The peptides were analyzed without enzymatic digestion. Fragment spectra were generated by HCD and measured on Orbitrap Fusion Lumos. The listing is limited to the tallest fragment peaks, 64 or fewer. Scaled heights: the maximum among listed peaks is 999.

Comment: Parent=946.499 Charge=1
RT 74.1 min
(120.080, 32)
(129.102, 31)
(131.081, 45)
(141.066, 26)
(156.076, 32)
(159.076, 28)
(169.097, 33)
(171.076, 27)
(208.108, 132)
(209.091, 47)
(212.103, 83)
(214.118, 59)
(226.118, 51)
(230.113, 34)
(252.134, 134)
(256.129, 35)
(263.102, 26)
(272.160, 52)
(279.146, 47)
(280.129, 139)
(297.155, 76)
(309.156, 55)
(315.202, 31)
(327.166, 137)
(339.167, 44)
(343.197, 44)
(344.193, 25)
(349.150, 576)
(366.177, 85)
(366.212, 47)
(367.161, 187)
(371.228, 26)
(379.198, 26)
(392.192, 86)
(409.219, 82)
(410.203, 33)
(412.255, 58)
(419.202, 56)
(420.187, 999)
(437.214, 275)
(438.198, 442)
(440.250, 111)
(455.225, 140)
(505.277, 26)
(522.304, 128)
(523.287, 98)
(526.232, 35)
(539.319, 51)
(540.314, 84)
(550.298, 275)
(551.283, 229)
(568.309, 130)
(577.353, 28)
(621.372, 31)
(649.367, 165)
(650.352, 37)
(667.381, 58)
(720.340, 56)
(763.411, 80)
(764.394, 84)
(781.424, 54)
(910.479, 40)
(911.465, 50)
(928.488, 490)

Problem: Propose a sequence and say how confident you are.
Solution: {"QPASAIVNF": 0.99}

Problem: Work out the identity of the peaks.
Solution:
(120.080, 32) Imm-F
(129.102, 31) unassigned
(131.081, 45) internal AS-CO
(141.066, 26) internal AS-H2O
(156.076, 32) unassigned
(159.076, 28) internal AS
(169.097, 33) internal PA
(171.076, 27) unassigned
(208.108, 132) unassigned
(209.091, 47) unassigned
(212.103, 83) internal ASA-H2O
(214.118, 59) internal VN
(226.118, 51) b2+
(230.113, 34) internal ASA
(252.134, 134) unassigned
(256.129, 35) internal PAS
(263.102, 26) unassigned
(272.160, 52) internal SAI
(279.146, 47) unassigned
(280.129, 139) y2+
(297.155, 76) b3+
(309.156, 55) unassigned
(315.202, 31) unassigned
(327.166, 137) internal PASA
(339.167, 44) unassigned
(343.197, 44) internal ASAI
(344.193, 25) unassigned
(349.150, 576) unassigned
(366.177, 85) b4-H2O+
(366.212, 47) unassigned
(367.161, 187) b4-NH3+
(371.228, 26) internal SAIV
(379.198, 26) y3+
(392.192, 86) unassigned
(409.219, 82) unassigned
(410.203, 33) unassigned
(412.255, 58) unassigned
(419.202, 56) unassigned
(420.187, 999) unassigned
(437.214, 275) b5-H2O+
(438.198, 442) b5-NH3+
(440.250, 111) internal PASAI
(455.225, 140) b5+
(505.277, 26) unassigned
(522.304, 128) unassigned
(523.287, 98) unassigned
(526.232, 35) unassigned
(539.319, 51) internal PASAIV
(540.314, 84) a6+
(550.298, 275) b6-H2O+
(551.283, 229) b6-NH3+
(568.309, 130) b6+
(577.353, 28) unassigned
(621.372, 31) unassigned
(649.367, 165) b7-H2O+
(650.352, 37) y6+
(667.381, 58) b7+
(720.340, 56) unassigned
(763.411, 80) b8-H2O+
(764.394, 84) b8-NH3+
(781.424, 54) b8+
(910.479, 40) unassigned
(911.465, 50) unassigned
(928.488, 490) precursor-H2O+